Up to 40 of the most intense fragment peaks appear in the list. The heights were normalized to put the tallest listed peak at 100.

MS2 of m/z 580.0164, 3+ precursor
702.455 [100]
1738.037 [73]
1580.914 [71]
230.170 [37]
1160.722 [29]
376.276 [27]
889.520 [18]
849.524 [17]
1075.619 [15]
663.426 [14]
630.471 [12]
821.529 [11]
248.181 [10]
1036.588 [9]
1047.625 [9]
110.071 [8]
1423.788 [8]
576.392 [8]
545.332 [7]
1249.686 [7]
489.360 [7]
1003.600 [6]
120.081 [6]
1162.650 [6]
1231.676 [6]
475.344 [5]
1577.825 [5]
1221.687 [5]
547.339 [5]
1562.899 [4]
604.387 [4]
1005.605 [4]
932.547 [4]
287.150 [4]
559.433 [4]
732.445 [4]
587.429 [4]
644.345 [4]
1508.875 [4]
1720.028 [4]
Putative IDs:
- [TMT6plex]-K[TMT6plex]DFPESSLK[TMT6plex] (99%)
Elemental formula: C71[13C]12H135N14[15N]3O22
Calculated monoisotopic mass: 1737.0281 Da
Mass error: -0.4 ppm
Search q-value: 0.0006
Source protein: Fibroblast growth factor-binding protein 1 (FGFBP1, Q14512)
Order taken from the database: P4-E5
Fragment matches:
702.455 [100] (b2)
1738.037 [73] (precursor)
1580.914 [71] (unknown)
230.170 [37] (tag ion)
1160.722 [29] (unknown)
376.276 [27] (y1)
889.520 [18] (y6)
849.524 [17] (b3)
1075.619 [15] (b5)
663.426 [14] (y4)
630.471 [12] (unknown)
821.529 [11] (a3)
248.181 [10] (unknown)
1036.588 [9] (y7)
1047.625 [9] (a5)
110.071 [8] (unknown)
1423.788 [8] (unknown)
576.392 [8] (y3)
545.332 [7] (unknown)
1249.686 [7] (b7)
489.360 [7] (y2)
1003.600 [6] (unknown)
120.081 [6] (imm. F)
1162.650 [6] (b6)
1231.676 [6] (b7-H2O)
475.344 [5] (unknown)
1577.825 [5] (unknown)
1221.687 [5] (a7)
547.339 [5] (unknown)
1562.899 [4] (unknown)
604.387 [4] (unknown)
1005.605 [4] (unknown)
932.547 [4] (unknown)
287.150 [4] (unknown)
559.433 [4] (a1)
732.445 [4] (unknown)
587.429 [4] (b1)
644.345 [4] (unknown)
1508.875 [4] (unknown)
1720.028 [4] (unknown)

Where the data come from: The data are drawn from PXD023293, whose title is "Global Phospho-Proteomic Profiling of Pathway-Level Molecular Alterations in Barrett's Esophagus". Taxonomy: Homo sapiens. Sample conditions: material: esophageal biopsy; multiplexed: Barrett's esophagus, paired adjacent normal and non-Barrett's control biopsies. The enzyme used for digestion was trypsin. Acquisition instrument: Q Exactive HF-X. Fragment m/z values are singly charged equivalents where a charge could be assigned, and as recorded otherwise.